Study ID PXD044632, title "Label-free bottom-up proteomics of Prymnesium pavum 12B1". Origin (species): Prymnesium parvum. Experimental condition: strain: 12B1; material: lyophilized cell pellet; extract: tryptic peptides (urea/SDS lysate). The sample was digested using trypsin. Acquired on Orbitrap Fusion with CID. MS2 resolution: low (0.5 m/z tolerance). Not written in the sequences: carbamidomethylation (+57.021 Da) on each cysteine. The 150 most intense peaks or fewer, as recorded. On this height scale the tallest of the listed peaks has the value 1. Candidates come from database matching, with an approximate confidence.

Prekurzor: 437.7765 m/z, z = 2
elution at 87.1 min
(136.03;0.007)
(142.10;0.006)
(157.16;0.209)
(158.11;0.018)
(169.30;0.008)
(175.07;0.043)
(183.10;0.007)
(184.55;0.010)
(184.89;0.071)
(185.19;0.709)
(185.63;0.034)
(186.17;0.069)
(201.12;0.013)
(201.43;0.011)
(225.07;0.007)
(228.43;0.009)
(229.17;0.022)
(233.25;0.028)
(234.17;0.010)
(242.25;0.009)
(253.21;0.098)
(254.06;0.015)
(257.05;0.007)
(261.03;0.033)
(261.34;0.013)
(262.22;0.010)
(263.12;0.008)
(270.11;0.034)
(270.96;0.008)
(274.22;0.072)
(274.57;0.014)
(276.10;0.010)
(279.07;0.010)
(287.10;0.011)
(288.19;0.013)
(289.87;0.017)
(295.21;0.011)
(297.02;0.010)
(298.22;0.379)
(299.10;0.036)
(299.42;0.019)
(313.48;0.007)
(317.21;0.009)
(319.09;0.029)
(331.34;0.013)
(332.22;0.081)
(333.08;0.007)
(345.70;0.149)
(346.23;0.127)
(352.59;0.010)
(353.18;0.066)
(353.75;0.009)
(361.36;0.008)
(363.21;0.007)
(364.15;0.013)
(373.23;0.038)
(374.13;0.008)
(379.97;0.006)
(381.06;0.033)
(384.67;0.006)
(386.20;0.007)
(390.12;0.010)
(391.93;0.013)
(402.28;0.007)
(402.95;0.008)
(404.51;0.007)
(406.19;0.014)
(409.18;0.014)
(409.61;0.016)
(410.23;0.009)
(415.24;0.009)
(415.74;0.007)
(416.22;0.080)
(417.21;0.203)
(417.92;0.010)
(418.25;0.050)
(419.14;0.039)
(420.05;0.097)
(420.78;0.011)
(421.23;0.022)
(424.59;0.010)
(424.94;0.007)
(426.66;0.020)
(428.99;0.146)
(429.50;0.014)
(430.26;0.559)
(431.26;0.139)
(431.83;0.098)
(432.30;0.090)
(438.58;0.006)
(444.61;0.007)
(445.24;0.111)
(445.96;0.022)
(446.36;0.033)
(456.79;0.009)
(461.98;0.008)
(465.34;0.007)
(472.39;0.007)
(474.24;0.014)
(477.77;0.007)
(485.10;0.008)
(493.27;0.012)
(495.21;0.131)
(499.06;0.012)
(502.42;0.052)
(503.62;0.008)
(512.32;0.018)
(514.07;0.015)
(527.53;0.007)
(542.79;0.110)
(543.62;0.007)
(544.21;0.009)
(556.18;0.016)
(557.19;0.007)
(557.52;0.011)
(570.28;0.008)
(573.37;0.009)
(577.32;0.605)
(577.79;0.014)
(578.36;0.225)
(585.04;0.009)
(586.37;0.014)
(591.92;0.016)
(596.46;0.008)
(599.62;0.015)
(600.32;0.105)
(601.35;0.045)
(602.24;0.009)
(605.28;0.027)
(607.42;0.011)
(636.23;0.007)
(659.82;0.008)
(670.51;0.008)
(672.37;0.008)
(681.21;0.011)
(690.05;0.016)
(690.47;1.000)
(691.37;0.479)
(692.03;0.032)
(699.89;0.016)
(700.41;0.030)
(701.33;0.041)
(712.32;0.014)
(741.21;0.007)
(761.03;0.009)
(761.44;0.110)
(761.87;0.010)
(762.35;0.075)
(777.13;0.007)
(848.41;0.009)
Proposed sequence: IALFGVVR, very high, 99%
PTMs: none
Error: -5.9 ppm
Intensity explained: 61%
Cleavages seen: 7 of 7
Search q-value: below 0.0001
Species: Prymnesium parvum
Observed mass: 873.538 Da
Order not fixed by the main ion series: none
Peak identities:
ion	m/z
a2	157.16
y1	175.07
b2	185.19
a3	270.11
y2	274.22
b3	298.22
y6 2+	345.70
y3	373.23
y3 13C	374.13
prec-H2O 2+	428.99
y4	430.26
y4 13C	431.26
b4	445.24
b5	502.42
b5 13C	503.62
y5	577.32
b6	601.35
b6 13C	602.24
y6	690.47
y6 13C	691.37
b7	700.41
y7	761.44